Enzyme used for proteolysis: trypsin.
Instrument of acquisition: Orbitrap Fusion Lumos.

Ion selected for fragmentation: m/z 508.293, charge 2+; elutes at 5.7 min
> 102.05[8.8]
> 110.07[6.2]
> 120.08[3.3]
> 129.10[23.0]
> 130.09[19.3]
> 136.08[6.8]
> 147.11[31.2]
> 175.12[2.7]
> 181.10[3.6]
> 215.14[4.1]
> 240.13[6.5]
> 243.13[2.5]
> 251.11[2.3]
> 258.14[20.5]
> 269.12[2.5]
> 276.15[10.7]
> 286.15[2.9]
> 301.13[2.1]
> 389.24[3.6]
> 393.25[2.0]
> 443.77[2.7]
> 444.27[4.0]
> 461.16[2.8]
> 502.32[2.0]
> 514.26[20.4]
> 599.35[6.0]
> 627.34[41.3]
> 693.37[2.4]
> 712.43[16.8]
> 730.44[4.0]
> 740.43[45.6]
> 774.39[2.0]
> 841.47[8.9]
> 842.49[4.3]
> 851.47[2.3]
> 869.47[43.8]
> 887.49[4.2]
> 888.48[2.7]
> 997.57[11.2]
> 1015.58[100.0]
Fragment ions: 102.05 a1 | 129.10 y1-H2O | 130.09 y1-NH3 | 147.11 y1 | 215.14 EL-CO internal | 243.13 EL internal | 258.14 y2-H2O | 269.12 b2-NH3 | 276.15 y2 | 286.15 b2 | 389.24 y3 | 443.77 y7++ | 502.32 y4 | 514.26 b4 | 599.35 a5 | 627.34 b5 | 712.43 a6 | 740.43 b6 | 841.47 a7 | 851.47 b7-H2O | 869.47 b7 | 1015.58 p
Candidate sequences:
1. ERVELLEK, probability 85%
2. ERVELIEK, probability 15%
Leucine and isoleucine cannot be told apart here.
Modifications: none | Elemental formula: C44H78N12O15 | Monoisotopic mass: 1014.5710 Da | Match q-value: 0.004 | Precursor neutral mass: 1014.571 Da | Order taken from the database: V3-E4